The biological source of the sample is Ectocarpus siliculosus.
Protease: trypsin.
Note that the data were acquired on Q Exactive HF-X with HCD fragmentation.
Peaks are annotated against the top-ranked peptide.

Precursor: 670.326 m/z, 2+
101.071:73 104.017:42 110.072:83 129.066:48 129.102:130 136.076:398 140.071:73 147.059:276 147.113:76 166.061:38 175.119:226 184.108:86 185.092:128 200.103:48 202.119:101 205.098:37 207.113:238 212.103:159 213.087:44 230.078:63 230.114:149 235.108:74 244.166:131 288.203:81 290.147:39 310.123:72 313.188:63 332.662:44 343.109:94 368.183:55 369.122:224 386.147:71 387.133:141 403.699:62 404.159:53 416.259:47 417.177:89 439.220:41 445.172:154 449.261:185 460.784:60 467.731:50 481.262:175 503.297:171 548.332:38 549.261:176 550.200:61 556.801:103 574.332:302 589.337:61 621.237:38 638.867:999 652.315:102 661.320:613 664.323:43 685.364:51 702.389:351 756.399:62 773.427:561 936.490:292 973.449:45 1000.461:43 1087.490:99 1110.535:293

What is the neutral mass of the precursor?
1338.637 Da, obtained as 2 × (m/z − 1.00728).

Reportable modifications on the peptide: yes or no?
Yes, namely propionamide on C3.

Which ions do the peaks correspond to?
{"175.119": "y1 +R", "288.203": "y2 +I", "416.259": "y3 +Q", "503.297": "y4 +S", "574.332": "y5 +A", "702.389": "y6 +Q", "773.427": "y7 +A", "936.490": "y8 +Y", "1110.535": "y9 +C[Propionamide]", "230.114": "b2 +QT", "404.159": "b3 +C[Propionamide]", "685.364": "y6-NH3", "756.399": "y7-NH3", "212.103": "b2-H2O", "213.087": "b2-NH3", "386.147": "b3-H2O", "387.133": "b3-NH3", "550.200": "b4-NH3", "621.237": "b5-NH3", "101.071": "a1", "202.119": "a2", "661.320": "precursor-H2O^2", "200.103": "int. AQ", "207.113": "int. YA-CO", "235.108": "int. YA", "136.076": "imm. Y"}

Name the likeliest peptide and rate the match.
QTC[Propionamide]YAQASQIR (highly likely, 90%)

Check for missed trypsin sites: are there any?
No missed cleavages.

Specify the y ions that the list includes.
y1, y2, y3, y4, y5, y6, y7, y8 and y9.

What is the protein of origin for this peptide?
Small ribosomal subunit protein eS1 (Esi_0144_0039, D7FKH7), residues 151 to 161.